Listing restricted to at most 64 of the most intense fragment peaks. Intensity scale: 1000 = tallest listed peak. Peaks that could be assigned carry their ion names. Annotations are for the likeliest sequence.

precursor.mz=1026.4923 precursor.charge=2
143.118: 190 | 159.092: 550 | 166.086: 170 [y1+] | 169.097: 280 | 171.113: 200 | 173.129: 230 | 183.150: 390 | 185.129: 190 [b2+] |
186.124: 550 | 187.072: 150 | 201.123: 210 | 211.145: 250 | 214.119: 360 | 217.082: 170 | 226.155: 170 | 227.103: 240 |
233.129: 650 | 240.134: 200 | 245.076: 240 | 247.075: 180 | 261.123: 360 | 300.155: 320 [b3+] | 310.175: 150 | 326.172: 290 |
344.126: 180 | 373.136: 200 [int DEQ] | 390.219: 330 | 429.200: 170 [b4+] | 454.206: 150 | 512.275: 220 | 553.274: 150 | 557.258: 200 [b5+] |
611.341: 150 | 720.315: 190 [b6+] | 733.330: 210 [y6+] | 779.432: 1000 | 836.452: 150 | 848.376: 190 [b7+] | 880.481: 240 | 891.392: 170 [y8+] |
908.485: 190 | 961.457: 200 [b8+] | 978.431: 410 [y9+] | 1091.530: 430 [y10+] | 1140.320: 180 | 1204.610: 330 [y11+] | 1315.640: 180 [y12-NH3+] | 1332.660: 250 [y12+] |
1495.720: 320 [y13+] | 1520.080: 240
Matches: {"LADEQYQLLSSAHAVEMF": 0.99}
PTMs: none | Molecular formula: C91H138N22O30S | Theoretical neutral mass: 2050.9670 Da | Explained intensity: 31% | Protein match: Spectrin alpha chain, erythrocytic 1 (Spta1, P08032) | Position in protein: 1169-1186 | Measured neutral mass: 2050.970 Da

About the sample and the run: The sample originates from Mus musculus. Experimental condition: material: brain. Proteins were cut into peptides with trypsin. What were the spectra measured on? Q Exactive.